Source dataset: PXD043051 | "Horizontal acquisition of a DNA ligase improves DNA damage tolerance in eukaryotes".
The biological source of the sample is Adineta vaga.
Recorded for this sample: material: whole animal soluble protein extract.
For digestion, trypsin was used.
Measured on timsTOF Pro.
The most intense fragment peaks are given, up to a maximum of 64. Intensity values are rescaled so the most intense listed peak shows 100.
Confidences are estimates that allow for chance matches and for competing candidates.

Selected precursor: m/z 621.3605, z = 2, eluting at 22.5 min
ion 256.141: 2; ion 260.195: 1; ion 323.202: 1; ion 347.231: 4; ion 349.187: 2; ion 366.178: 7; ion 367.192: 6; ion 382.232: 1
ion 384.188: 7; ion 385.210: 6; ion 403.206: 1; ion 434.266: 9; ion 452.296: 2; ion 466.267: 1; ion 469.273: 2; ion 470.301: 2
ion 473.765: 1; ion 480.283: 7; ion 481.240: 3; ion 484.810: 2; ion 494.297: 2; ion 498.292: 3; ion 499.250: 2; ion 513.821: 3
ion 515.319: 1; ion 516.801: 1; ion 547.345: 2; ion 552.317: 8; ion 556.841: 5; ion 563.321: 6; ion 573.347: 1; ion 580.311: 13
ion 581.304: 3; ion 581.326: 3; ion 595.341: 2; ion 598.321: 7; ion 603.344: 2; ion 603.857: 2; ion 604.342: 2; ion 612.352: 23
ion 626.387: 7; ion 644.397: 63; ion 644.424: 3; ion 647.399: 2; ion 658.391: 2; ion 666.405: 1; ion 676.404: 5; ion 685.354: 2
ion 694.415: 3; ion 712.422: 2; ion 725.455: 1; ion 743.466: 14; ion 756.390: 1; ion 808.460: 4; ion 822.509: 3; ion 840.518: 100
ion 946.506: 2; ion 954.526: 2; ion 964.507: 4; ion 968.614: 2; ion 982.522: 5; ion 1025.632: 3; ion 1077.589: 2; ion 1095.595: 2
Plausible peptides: {"ESGKPVPLSSIK": 0.99}
Mods: none
Formula: C55H96N14O18
Calculated monoisotopic mass: 1240.7027 Da
Matched intensity: 77%
Bond coverage: 11 of 11
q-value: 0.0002
Peaks accounted for: 260.195 -> y2; 347.231 -> y3; 384.188 -> b4-H2O; 385.210 -> int. PLSS; 434.266 -> y4; 481.240 -> b5-H2O; 484.810 -> y9 2+; 494.297 -> int. PVPLS; 498.292 -> int. PLSSI; 499.250 -> b5; 547.345 -> y5; 556.841 -> y11 2+; 580.311 -> b6-H2O; 581.326 -> int. PVPLSS; 598.321 -> b6; 612.352 -> precursor-H2O 2+; 626.387 -> y6-H2O; 644.397 -> y6; 725.455 -> y7-H2O; 743.466 -> y7; 808.460 -> b8; 822.509 -> y8-H2O; 840.518 -> y8; 954.526 -> a10; 964.507 -> b10-H2O; 968.614 -> y9; 982.522 -> b10; 1025.632 -> y10; 1077.589 -> b11-H2O; 1095.595 -> b11